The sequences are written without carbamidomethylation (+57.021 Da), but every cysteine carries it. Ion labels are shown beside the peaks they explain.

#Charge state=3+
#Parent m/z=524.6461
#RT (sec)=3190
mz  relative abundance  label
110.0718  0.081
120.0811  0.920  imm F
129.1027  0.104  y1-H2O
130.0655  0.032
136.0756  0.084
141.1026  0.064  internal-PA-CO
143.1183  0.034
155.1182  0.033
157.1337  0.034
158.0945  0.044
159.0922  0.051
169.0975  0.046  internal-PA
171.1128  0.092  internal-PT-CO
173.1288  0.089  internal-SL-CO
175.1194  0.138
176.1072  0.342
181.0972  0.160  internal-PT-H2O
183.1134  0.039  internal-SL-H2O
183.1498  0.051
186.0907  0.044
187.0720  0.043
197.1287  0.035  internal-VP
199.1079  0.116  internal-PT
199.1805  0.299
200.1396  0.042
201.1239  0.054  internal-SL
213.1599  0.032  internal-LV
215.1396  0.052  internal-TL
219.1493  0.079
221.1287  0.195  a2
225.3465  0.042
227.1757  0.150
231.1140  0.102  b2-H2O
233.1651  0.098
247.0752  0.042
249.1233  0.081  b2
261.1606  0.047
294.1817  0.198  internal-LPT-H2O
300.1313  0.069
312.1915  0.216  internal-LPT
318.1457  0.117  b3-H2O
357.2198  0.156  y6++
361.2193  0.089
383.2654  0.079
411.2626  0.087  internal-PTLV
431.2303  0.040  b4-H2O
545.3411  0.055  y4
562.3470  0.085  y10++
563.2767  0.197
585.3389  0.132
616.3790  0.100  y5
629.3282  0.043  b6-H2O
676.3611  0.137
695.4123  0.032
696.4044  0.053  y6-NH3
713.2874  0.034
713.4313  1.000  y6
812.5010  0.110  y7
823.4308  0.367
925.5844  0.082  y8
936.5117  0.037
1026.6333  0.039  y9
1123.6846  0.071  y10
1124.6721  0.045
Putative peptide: FTSLPTLVPALREK 0.99
Modified residues: none; Calculated mass: 1570.9083 Da; Precursor error: +5.2 ppm; Matched intensity: 60%; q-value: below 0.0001; Precursor neutral mass: 1570.916 Da; Residues the ladder does not order: F1-T2, S3-L4, L11-K14

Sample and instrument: The sample analysed here came from Streptomyces peucetius subsp. caesius. Protease for the digest: trypsin. Fragmentation was carried out by HCD, with Q Exactive HF as the instrument.